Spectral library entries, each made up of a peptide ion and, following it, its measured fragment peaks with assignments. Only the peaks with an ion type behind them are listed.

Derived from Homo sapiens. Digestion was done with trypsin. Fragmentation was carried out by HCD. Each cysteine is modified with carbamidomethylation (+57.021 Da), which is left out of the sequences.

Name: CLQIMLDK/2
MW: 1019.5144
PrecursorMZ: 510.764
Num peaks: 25
84.045 17 immonium Q-NH3
84.081 9 immonium K-NH3
86.097 71 immonium L/I
101.071 16 immonium Q
104.053 5 immonium M
129.102 15 y1-H2O
130.086 11 y1-NH3
133.043 21 a1
147.113 25 y1
242.150 6 internal-LQ
246.127 100 a2
262.140 20 y2
274.122 22 b2
373.190 4 internal-QIM
375.224 16 y3
402.181 16 b3
501.760 11 precursor-H2O(2+)
502.255 6 precursor-NH3(2+)
506.264 21 y4
515.267 5 b4
619.349 26 y5
729.399 8 y6-H2O
730.381 23 y6-NH3
747.406 38 y6
860.484 8 y7
Confidence: confident

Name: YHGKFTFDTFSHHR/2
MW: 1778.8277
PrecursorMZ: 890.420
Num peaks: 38
110.071 11 immonium H
175.119 18 y1
186.124 7 internal-GK
195.087 3 internal-HG
273.134 21 a2
301.129 100 b2
312.177 10 y2
323.182 10 internal-HGK
340.141 3 b3-H2O
358.151 17 b3
449.234 5 y3
468.232 2 b4-H2O
486.247 10 b4
536.269 8 y4
605.319 2 a5
615.305 11 b5-H2O
633.311 12 b5
683.339 7 y5
716.355 2 b6-H2O
731.849 5 y12-NH3(2+)
734.356 6 b6
740.357 31 y12(2+)
784.380 36 y6
800.377 6 y13-NH3(2+)
808.889 17 y13(2+)
809.390 19 y13(2+) M+1
881.419 15 b7
881.913 20 precursor-NH3(2+)
899.409 15 y7
996.457 8 b8
1046.479 19 y8
1147.532 32 y9
1277.579 6 y10-NH3
1294.594 40 y10
1422.692 7 y11
1423.689 9 y11 M+1
1479.708 39 y12
1480.710 47 y12 M+1
Confidence: confident

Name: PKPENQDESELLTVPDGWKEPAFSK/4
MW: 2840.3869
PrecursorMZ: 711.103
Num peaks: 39
197.128 23 internal-VP
199.071 10 internal-ES-H2O
199.180 20 internal-LL-CO
201.123 40 internal-TV
213.087 16 internal-PD
215.139 22 internal-LT
217.082 27 internal-ES
226.154 46 b2
227.103 11 internal-PE
227.177 15 internal-LL
234.145 28 y2
243.134 13 internal-EL
270.109 11 internal-PDG
310.213 16 internal-LLT-H2O
328.223 10 internal-LLT
330.165 14 internal-SEL
341.146 11 internal-PEN
381.213 10 y3
405.189 11 b7(2+)
525.274 12 y9(2+)
549.304 51 y5
577.748 14 b10(2+)
622.311 10 y11-H2O(2+)
631.314 99 y11(2+)
660.332 10 y6-H2O
678.344 17 y6
680.846 18 y12(2+)
694.352 11 b6
731.376 22 y13(2+)
787.914 22 y14(2+)
806.440 23 y7
809.383 13 b7
938.424 17 b8
1025.452 16 b9
1049.535 20 y9
1154.501 46 b10
1164.565 12 y10
1261.621 100 y11
1267.584 19 b11
Confidence: confident